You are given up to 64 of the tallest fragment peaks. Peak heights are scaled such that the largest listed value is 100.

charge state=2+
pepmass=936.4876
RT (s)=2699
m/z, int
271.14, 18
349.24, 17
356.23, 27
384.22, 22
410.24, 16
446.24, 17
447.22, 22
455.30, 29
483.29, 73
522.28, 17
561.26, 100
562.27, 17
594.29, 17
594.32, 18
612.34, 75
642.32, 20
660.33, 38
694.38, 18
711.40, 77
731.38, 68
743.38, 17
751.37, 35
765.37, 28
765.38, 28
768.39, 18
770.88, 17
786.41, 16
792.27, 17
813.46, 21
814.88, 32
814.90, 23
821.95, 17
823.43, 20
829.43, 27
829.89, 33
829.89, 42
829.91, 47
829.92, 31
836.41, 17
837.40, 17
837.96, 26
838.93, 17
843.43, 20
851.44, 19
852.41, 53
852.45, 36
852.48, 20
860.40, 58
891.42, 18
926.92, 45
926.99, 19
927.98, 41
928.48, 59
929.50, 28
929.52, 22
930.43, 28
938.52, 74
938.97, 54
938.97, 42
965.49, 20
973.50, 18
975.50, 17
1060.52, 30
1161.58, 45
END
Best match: LGVNVEVTSLEAVNDANK
Est. probability: 0.99
Competing matches: -
PTMs: none
Precursor mass error: -1.6 ppm
Intensity explained: 42%
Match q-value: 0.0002
Ions assigned:
ion	m/z
internal GVN	271.14
a4	356.23
b4	384.22
y4	447.22
b5	483.29
y5	561.26
b6-H2O	594.32
b6	612.34
y6-H2O	642.32
y6	660.33
b7-NH3	694.38
b7	711.40
y7	731.38
y16^2	851.44
y8	860.40
parent-NH3^2	927.98
parent-NH3^2 iso1	928.48
y9	973.50
y10	1060.52
y11	1161.58

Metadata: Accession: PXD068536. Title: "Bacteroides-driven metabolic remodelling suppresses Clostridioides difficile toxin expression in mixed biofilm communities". This sample is of Phocaeicola dorei CL02T00C15 origin. Sample details: strain: CL02T00C15; medium: SAB+ broth. The digest was prepared with trypsin. Spectra from timsTOF Pro.